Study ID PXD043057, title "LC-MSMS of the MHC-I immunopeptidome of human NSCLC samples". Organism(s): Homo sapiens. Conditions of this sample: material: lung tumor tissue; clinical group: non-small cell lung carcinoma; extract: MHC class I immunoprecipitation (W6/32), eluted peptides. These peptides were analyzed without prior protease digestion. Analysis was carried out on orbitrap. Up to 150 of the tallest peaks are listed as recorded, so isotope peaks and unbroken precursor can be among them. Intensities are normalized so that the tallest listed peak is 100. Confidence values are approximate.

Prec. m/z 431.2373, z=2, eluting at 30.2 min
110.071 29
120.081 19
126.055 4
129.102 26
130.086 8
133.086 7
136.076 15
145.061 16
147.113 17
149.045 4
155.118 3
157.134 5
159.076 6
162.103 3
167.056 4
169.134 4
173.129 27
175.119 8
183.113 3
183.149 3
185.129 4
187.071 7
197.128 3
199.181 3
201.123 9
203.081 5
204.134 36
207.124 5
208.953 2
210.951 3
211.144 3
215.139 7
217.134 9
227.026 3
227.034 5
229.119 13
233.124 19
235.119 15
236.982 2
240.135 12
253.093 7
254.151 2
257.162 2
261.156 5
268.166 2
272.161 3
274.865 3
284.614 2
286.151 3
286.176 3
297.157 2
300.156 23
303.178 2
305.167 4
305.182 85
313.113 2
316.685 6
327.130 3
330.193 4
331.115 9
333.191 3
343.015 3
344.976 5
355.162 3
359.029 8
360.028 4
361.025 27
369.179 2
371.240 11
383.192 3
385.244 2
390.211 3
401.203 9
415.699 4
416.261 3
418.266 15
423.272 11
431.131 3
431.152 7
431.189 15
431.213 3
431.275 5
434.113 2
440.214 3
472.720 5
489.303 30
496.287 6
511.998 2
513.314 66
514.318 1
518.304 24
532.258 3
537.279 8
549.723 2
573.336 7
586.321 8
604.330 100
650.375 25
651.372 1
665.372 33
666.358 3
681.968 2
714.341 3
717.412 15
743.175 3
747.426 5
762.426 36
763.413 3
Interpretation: GSIDAITGK
Confidence: 99%
PTMs: none
Elemental formula: C36H64N10O14
Mass error: -0.3 ppm
Protein: Plexin-D1 (PLXND1, Q9Y4D7)
Order taken from the database: G1-S2
Identified fragments:
m/z 129.102: y1-H2O
m/z 130.086: y1-NH3
m/z 145.061: b2
m/z 147.113: y1
m/z 201.123: y4-NH3^2+
m/z 204.134: y2
m/z 240.135: b3-H2O
m/z 254.151: int ITG-H2O
m/z 268.166: int AIT-H2O
m/z 272.161: int ITG
m/z 286.176: int AIT
m/z 300.156: int IDA
m/z 305.182: y3
m/z 355.162: b4-H2O
m/z 401.203: int DAIT
m/z 418.266: y4
m/z 489.303: y5
m/z 586.321: y6-H2O
m/z 604.330: y6
m/z 717.412: y7